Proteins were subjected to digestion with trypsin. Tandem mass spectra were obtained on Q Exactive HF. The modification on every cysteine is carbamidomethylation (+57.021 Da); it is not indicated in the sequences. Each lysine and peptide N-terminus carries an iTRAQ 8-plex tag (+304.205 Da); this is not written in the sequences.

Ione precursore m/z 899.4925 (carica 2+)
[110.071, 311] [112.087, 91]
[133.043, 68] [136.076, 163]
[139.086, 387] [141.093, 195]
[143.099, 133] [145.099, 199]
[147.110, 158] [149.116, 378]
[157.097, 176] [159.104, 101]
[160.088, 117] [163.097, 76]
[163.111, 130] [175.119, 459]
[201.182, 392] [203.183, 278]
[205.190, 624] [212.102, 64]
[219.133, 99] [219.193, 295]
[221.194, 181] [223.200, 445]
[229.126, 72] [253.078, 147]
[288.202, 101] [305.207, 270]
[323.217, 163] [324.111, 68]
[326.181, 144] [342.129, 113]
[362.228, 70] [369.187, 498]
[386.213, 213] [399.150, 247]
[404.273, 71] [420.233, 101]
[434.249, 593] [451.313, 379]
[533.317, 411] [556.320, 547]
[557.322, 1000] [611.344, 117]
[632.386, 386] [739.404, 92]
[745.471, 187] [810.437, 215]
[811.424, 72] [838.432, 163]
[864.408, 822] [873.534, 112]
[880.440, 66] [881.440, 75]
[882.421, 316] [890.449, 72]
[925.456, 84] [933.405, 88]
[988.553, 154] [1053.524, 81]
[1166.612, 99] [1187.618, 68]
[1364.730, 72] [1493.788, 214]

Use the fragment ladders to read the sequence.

Precursor: m/z 899.4925; charge: 2+; neutral mass: 1796.970 Da.

For the y series, read from the C-terminus and start from water plus a proton (19.018):
y1 451.313: +432.295 = K(+304.21)
y2 611.344: +160.031 = C(+57.02)
y ion 739.404: +128.060 = a gap that may be Q, or A + G (this step gives no order)
y ion 810.437: +71.033 = A
y ion 925.456: +115.019 = D
y ion 1053.524: +128.068 = Q
y ion 1166.612: +113.088 = L/I
y ion 1364.730: +198.118 = a gap that may be P + T, or V + V (this step gives no order)
Delta mass, final y ion to intact peptide (MH+): 433.25 = E with the terminal +304.21

b series (read from the N-terminus; start 1.007, a proton):
b1 434.249: +433.242 = E with the terminal +304.21
b2 533.317: +99.068 = V
b3 632.386: +99.069 = V
b4 745.471: +113.085 = L/I
b5 873.534: +128.063 = Q
b6 988.553: +115.019 = D

From these steps alone: EVVLQDA{128.060}CK. L is written for L/I.

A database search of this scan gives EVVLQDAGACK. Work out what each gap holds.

128.060 = GA (calculated 128.059)
Its calculated mass is 1796.992 Da, and the precursor gives 1796.970.

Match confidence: good
Peak assignments: 451.313: y1 +K, 611.344: y2 +C, 739.404: y4 +GA, 810.437: y5 +A, 925.456: y6 +D, 1053.524: y7 +Q, 1166.612: y8 +L, 1364.730: y10 +VV, 434.249: b1 +E, 533.317: b2 +V, 632.386: b3 +V, 745.471: b4 +L, 873.534: b5 +Q, 988.553: b6 +D, 133.043: imm(C(cam))